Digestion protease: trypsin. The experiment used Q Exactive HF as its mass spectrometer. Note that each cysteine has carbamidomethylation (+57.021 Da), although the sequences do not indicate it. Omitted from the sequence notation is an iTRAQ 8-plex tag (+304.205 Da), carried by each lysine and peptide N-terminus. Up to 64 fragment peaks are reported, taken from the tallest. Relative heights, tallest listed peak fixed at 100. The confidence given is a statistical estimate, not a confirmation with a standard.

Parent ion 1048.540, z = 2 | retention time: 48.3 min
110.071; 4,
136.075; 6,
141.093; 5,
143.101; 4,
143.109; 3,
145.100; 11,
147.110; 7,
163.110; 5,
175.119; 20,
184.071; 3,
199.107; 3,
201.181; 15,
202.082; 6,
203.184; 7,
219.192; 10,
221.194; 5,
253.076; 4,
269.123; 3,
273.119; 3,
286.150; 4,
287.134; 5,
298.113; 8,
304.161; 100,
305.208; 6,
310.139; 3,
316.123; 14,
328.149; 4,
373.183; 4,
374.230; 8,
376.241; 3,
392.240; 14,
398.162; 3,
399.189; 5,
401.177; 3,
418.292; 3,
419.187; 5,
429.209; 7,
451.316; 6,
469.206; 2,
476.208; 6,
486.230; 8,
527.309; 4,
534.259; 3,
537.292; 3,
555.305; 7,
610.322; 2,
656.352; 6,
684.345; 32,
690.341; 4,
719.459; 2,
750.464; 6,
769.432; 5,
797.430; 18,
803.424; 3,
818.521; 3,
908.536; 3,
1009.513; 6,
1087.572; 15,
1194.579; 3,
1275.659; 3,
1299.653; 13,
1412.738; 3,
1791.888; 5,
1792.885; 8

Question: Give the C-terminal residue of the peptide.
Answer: R (arginine).

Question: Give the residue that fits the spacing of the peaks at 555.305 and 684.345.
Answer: Gap 129.040: glutamine (Q) with deamidation, residue mass 129.043.

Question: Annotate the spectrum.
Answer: 175.119: y1, 304.161: y2, 419.187: y3, 476.208: y4, 690.341: y6, 803.424: y7, 1087.572: y10, 1299.653: y12, 1412.738: y13, 392.240: b1, 555.305: b2, 684.345: b3, 797.430: b4, 1009.513: b6, 1194.579: b8, 286.150: y2-H2O, 287.134: y2-NH3, 401.177: y3-H2O, 537.292: b2-H2O, 1275.659: b9-H2O, 527.309: a2, 656.352: a3, 769.432: a4, 610.322: int PDGQVI, 136.075: imm(Y)

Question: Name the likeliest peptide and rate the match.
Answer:
1. SYQ(+0.98)LPDGQVITIGN(+0.98)ER, probability 99%

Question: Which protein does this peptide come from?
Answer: Beta-actin (C7M84_010919, A0A423T2P8), residues 240 to 255.